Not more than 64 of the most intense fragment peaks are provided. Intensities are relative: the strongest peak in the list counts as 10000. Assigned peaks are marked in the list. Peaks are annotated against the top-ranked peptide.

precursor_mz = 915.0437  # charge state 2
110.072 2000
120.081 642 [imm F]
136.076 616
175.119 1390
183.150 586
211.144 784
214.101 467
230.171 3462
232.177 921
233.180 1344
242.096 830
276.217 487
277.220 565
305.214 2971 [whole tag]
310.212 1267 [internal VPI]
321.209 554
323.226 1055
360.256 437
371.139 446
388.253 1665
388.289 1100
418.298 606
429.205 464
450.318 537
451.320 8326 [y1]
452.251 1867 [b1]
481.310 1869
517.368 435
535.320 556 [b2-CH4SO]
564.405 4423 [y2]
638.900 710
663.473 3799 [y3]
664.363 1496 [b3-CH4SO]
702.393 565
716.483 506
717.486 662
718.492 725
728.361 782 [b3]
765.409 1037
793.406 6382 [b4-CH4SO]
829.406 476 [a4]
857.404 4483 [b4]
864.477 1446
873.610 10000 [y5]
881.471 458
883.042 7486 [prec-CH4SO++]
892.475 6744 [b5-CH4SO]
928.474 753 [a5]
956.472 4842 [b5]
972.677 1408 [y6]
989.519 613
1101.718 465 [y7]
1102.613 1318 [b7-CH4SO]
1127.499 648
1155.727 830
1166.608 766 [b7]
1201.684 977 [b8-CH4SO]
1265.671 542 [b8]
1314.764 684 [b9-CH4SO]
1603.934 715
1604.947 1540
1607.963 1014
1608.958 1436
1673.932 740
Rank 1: [TMTpro]-M[Oxidation]FEEVPIVIK[TMTpro] (near certain, 99%)
Error: +3.4 ppm; Backbone bonds with an ion: 7 of 9; From protein: Eukaryotic translation initiation factor 3 subunit H (EIF3H, O15372); Specificity: one end was not made by the enzyme; Order not shown by the fragments: F2-E3, P6-I7

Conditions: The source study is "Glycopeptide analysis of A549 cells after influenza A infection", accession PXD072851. Cells lysed in strong lysis buffer, trypsin digestion, TMT labelling, glycopeptide enrichment with phenylboronic acid beads (glyco proteome), off-line pre-fractionation, nano-LC-MS/MS on Orbitrap (Q Exactive Plus / Exploris 480). Recorded for this sample: organism: Homo sapiens; influenza A virus; strain: A549; material: cells; fraction: F13. Enzymatic digestion was performed using trypsin. Fragmentation: HCD.